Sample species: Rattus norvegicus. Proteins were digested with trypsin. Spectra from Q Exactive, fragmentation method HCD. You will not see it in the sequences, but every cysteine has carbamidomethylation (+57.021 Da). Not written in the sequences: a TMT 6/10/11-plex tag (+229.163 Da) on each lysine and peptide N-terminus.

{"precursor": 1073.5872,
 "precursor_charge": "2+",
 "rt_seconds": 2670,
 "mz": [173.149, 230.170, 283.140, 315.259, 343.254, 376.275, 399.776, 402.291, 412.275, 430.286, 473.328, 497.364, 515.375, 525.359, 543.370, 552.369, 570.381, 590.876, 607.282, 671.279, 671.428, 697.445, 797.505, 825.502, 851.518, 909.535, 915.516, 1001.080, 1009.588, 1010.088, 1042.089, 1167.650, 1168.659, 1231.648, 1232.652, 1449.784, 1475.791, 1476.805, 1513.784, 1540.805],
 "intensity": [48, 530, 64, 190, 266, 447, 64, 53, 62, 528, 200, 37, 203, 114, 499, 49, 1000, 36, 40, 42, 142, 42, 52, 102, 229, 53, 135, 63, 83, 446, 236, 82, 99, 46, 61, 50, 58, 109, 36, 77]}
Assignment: ISLPGQM[Oxidation]TGTPM[Oxidation]TPPK (very high)
PTMs: oxidation on M7 and oxidation on M12
Elemental formula: C88[13C]8H162N20[15N]2O28S2
Monoisotopic mass: 2145.1579 Da
Explained intensity: 79%
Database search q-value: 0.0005
Peak labels: tag ion = 230.170, int(PGQ) = 283.140, a1 = 315.259, b1 = 343.254, y1 = 376.275, a2 = 402.291, b2-H2O = 412.275, b2 = 430.286, y2 = 473.328, a3 = 515.375, b3-H2O = 525.359, b3 = 543.370, y3-H2O = 552.369, y3 = 570.381, y4 = 671.428, b5 = 697.445, a6 = 797.505, b6 = 825.502, y6-CH4SO = 851.518, y6 = 915.516, y8-CH4SO = 1009.588, b10-CH4SO = 1167.650, b10-CH4SO 13C = 1168.659, b10 = 1231.648, b10 13C = 1232.652